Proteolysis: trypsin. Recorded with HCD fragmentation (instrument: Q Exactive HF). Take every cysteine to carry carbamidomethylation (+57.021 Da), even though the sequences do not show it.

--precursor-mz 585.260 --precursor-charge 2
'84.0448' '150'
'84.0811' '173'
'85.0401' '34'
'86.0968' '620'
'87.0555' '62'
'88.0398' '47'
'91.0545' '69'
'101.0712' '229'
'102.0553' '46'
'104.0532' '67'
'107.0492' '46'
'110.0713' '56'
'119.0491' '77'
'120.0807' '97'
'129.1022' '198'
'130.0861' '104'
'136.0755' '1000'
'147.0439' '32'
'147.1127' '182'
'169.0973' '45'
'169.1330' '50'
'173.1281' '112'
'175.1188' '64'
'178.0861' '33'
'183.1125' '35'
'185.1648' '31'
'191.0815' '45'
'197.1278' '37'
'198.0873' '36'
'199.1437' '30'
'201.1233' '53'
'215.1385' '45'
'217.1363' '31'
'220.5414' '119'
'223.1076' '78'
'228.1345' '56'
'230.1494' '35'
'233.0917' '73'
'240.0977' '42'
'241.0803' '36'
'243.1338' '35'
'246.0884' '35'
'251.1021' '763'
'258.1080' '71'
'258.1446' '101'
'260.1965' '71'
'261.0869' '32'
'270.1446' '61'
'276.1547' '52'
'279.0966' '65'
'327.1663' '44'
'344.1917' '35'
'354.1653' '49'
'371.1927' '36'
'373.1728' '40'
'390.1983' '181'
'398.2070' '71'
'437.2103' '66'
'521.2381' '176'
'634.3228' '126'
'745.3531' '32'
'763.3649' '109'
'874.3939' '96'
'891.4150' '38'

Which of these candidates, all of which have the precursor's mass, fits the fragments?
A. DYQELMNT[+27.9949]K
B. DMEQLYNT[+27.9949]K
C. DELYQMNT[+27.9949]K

A, namely DYQELMNT[+27.9949]K. Count of matched b and y ions: 8 for A, 3 for B and 4 for C.

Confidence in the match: 90%
Assignments:
147.1127 → y1
276.1547 → y2
390.1983 → y3
521.2381 → y4
634.3228 → y5
763.3649 → y6
891.4150 → y7
279.0966 → b2
129.1022 → y1-H2O
130.0861 → y1-NH3
258.1446 → y2-H2O
373.1728 → y3-NH3
745.3531 → y6-H2O
874.3939 → y7-NH3
437.2103 → y7-H2O²⁺
261.0869 → b2-H2O
88.0398 → a1
251.1021 → a2
215.1385 → int. EL-CO
240.0977 → int. QE-H2O
243.1338 → int. EL
246.0884 → int. MN
258.1080 → int. QE
371.1927 → int. QEL
84.0448 → E-H2O immonium
84.0811 → K-NH3 immonium
86.0968 → L/I immonium
87.0555 → N immonium
101.0712 → Q immonium
102.0553 → E immonium
104.0532 → M immonium
136.0755 → Y immonium